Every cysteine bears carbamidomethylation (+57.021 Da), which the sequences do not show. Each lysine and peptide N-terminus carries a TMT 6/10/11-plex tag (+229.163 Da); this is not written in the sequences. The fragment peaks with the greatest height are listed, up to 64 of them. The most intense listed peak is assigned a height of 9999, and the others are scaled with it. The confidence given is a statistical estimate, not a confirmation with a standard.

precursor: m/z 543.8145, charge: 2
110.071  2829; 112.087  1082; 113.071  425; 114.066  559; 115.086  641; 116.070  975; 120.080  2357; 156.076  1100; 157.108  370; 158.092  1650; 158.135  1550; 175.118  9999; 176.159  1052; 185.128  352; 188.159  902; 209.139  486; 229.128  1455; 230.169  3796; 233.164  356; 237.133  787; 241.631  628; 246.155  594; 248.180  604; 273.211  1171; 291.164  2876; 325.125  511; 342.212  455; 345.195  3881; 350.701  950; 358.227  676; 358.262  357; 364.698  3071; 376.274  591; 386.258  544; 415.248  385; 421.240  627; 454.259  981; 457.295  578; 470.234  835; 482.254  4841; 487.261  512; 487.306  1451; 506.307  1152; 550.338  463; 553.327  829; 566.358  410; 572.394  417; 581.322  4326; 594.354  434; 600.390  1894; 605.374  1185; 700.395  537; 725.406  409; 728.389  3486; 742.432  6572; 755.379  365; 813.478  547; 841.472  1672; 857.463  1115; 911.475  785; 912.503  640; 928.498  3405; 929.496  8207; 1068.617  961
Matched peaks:
175.118 y1 +R
246.155 y2 +A
506.307 y4 +FL
605.374 y5 +V
742.432 y6 +H
345.195 b1 +D
482.254 b2 +H
581.322 b3 +V
728.389 b4 +F
364.698 b4^2
841.472 b5 +L
421.240 b5^2
912.503 b6 +A
157.108 y1-H2O
158.092 y1-NH3
229.128 y2-NH3
342.212 y3-NH3
725.406 y6-NH3
454.259 a2
553.327 a3
700.395 a4
813.478 a5
185.128 LA internal
209.139 HV-CO internal
237.133 HV internal
110.071 imm H
112.087 imm R-NH3
120.080 imm F
230.169 intact tag
Match: DHVFLAR (prob. 99%)
PTMs: only the fixed ones | Explained intensity: 61% | Bond coverage: 6 of 6 | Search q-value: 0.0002 | Protein: Mannosylglycerate hydrolase MGH1-like glycoside hydrolase domain-containing protein (NEMVEDRAFT_v1g208515, A7S8Q7) | Organism: Nematostella vectensis

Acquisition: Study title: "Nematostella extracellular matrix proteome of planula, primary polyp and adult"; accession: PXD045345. Organism of origin: Nematostella vectensis. Recorded for this sample: material: decellularized mesoglea (extracellular matrix). Proteolytic enzyme: trypsin. What were the spectra measured on? Q Exactive.